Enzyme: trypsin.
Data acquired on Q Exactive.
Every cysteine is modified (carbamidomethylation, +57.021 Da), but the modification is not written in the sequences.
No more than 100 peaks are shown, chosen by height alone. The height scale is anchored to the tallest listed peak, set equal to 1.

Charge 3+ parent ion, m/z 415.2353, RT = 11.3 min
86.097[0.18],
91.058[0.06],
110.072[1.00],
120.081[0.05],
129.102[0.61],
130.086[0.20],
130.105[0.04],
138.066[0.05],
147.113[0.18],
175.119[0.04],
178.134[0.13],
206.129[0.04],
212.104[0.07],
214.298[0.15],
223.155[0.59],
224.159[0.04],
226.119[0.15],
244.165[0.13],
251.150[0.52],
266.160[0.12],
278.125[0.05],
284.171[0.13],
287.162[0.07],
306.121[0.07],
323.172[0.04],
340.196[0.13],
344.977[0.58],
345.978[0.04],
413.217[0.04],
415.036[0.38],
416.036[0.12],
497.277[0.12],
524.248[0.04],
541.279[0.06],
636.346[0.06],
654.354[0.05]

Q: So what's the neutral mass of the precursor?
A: Multiplying (m/z − 1.00728) by 3 gives a neutral mass of 1242.684 Da.

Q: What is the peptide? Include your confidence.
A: HLPNKLQEHK
Reliability: 0.99

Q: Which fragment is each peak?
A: 86.097 L/I immonium, 110.072 H immonium, 129.102 y1-H2O, 130.086 y1-NH3, 130.105 y1-H2O 13C, 147.113 y1, 212.104 int(PN), 223.155 a2, 224.159 a2 13C, 251.150 b2, 266.160 y2-H2O, 284.171 y2, 287.162 b5-NH3²⁺, 340.196 int(PNK), 413.217 y3, 497.277 y8²⁺, 524.248 y4-NH3, 541.279 y4, 636.346 y5-H2O, 654.354 y5

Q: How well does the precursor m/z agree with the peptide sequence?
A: Calculated m/z: 415.2350; error: +0.6 ppm.

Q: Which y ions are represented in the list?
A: y1, y2, y3, y4, y5 and y8.

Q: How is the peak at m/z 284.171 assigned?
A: The identity of the m/z 284.171 peak is y2: the last 2 residues (HK), charge 1+.

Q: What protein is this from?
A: Golgi apparatus protein 1 (DPMN_176570, A0A9D4EBJ9), residues 602 to 611; it is shared, with other genes numbering 1.